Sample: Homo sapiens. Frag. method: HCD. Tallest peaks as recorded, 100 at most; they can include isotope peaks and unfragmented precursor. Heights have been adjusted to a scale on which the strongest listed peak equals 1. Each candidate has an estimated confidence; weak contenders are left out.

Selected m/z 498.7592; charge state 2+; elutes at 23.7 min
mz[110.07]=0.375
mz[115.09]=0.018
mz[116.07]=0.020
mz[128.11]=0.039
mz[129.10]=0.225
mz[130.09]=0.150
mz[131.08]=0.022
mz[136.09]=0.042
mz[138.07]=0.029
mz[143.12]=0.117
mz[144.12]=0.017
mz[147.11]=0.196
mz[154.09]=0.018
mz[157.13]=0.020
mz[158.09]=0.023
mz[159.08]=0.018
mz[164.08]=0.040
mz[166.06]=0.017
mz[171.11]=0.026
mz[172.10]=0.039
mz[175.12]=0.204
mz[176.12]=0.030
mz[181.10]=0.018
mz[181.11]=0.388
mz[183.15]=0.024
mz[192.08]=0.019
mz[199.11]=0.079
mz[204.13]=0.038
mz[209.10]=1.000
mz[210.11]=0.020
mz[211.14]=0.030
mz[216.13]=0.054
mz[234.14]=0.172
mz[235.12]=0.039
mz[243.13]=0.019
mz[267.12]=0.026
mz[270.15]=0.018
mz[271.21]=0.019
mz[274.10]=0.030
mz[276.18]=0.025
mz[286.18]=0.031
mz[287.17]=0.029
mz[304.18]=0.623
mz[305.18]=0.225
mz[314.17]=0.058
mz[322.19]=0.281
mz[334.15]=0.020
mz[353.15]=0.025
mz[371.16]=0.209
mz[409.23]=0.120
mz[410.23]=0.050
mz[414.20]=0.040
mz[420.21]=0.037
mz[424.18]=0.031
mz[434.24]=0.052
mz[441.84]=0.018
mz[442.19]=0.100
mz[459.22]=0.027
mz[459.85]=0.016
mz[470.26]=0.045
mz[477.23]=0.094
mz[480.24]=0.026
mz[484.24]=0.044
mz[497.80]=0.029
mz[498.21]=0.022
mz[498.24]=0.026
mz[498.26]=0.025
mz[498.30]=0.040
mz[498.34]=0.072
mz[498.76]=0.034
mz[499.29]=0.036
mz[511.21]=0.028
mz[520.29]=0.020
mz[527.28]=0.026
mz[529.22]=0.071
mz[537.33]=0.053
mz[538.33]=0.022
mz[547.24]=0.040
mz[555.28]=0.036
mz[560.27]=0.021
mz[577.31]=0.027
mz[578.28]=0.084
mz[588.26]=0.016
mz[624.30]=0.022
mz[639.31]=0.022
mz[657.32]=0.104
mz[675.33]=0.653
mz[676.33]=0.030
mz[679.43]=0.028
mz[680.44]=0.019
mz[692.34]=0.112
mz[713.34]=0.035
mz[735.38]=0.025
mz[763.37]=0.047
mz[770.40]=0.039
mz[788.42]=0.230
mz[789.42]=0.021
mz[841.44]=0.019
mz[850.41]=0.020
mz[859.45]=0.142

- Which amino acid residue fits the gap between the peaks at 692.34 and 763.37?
  The gap equals 71.03 and corresponds to alanine (A), which has a residue mass of 71.04.

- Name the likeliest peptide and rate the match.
  HALPTGDASK (99%)

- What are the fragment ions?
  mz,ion
110.07,imm(H)
129.10,y1-H2O
130.09,y1-NH3
131.08,internal-TG-CO
147.11,y1
159.08,internal-TG
171.11,internal-PT-CO
181.10,internal-PT-H2O
181.11,a2
183.15,internal-LP-CO
199.11,internal-PT
209.10,b2
210.11,b2 13C
211.14,internal-LP
216.13,y2-H2O
234.14,y2
274.10,internal-TGD
287.17,y3-H2O
304.18,b3-H2O
305.18,b3-H2O 13C
322.19,b3
371.16,internal-PTGD
420.21,y4
442.19,internal-PTGDA
459.22,y5-H2O
477.23,y5
498.76,p 2+
520.29,b5
529.22,internal-PTGDAS
560.27,y6-H2O
577.31,b6
578.28,y6
657.32,y7-H2O
675.33,y7
676.33,y7 13C
692.34,b7
735.38,a8
763.37,b8
770.40,y8-H2O
788.42,y8
789.42,y8 13C
841.44,y9-H2O
850.41,b9
859.45,y9

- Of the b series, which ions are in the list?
  b2, b3, b5, b6, b7, b8 and b9.

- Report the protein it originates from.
  Filamin-C (FLNC, Q14315), residues 1629 to 1638.